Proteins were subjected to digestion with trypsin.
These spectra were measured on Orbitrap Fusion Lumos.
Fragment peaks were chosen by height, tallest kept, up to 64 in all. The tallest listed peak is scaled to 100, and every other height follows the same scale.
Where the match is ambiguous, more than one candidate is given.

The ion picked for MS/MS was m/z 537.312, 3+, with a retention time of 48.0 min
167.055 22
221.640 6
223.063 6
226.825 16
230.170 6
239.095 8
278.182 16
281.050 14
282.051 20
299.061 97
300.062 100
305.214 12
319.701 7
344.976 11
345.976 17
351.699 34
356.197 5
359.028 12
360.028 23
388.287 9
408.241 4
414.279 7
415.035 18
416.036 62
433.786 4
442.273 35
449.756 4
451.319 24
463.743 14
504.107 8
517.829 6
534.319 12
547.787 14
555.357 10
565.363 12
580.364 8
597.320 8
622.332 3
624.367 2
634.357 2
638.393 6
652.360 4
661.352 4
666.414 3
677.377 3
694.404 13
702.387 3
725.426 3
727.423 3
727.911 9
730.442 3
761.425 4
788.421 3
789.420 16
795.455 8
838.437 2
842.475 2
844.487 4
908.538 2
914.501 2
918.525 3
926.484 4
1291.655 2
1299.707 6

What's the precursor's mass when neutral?
1608.914 Da, from (m/z − 1.00728) × 3.

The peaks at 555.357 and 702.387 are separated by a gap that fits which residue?
It works out to 147.030, which fits methionine (M) with oxidation (residue mass 147.035).

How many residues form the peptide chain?
Peptide length = 8 residues.

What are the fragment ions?
451.319 = y1 +K[+304.2071]; 580.364 = y2 +E; 694.404 = y3 +N; 795.455 = y4 +T; 908.538 = y5 +L; 442.273 = b1 +[+304.2071]-H; 221.640 = b1^2+; 555.357 = b2 +L; 278.182 = b2^2+; 702.387 = b3 +M[+15.9949]; 351.699 = b3^2+; 408.241 = b4^2+ +L; 677.377 = y3-NH3; 638.393 = b3-CH4SO; 449.756 = b5-H2O^2+; 414.279 = a1; 305.214 = tag ion

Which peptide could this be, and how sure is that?
[+304.2071]-HLM[+15.9949]LTNEK[+304.2071] [near certain]

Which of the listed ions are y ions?
y1, y2, y3, y4 and y5.